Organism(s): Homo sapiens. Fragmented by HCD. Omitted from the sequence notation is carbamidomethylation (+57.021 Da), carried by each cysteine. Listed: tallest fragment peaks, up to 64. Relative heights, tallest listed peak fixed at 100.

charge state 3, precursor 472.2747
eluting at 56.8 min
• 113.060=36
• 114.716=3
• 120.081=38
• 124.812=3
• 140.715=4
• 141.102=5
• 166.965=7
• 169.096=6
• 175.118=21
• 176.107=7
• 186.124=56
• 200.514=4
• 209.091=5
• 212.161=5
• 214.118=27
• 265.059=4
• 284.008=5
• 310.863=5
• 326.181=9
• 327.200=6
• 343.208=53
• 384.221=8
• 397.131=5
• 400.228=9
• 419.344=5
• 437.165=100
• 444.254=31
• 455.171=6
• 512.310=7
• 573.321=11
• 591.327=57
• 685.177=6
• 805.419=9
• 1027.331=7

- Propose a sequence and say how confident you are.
  NVIGLLDVFTPAR
Estimated confidence: 0.99
Other contenders: n/a

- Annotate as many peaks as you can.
  120.081 = imm F | 141.102 = int(PA-CO) | 169.096 = int(PA) | 175.118 = y1 | 186.124 = a2 | 214.118 = b2 | 326.181 = y3-NH3 | 327.200 = b3 | 343.208 = y3 | 384.221 = b4 | 444.254 = y4 | 591.327 = y5 | 805.419 = y7